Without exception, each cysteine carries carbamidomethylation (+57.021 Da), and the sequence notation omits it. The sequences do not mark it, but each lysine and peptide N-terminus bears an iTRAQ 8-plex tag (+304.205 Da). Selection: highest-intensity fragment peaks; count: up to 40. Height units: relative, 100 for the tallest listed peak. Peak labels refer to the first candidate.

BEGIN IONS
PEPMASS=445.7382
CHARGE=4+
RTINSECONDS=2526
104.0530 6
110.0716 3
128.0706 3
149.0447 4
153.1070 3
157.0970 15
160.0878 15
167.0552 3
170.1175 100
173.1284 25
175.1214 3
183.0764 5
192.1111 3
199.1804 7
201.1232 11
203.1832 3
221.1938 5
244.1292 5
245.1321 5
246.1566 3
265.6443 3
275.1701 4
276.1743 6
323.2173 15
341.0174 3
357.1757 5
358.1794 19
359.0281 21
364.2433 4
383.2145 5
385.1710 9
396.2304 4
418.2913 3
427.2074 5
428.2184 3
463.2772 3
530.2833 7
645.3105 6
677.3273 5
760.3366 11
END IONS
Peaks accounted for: 104.0530: M immonium; 110.0716: H immonium; 175.1214: y(1); 192.1111: y(3)^2+; 246.1566: y(2); 265.6443: y(4)^2+; 383.2145: y(3); 530.2833: y(4); 645.3105: y(5); 760.3366: y(6)
Peptide candidates:
  SLIISAMDDFHAR - 90%
Chemical formula: C71[13C]7H126N21[15N]O23S
Precursor error: -3.1 ppm
Observed mass: 1778.924 Da
Order not fixed by the main ion series: S1-M7

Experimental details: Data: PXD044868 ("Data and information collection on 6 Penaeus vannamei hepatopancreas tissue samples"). organism=Penaeus vannamei. Recorded for this sample: material: hepatopancreas; treatment: white spot syndrome virus infection; time: 12 h post infection. The protein sample was treated with trypsin for digestion. MS used: Q Exactive HF.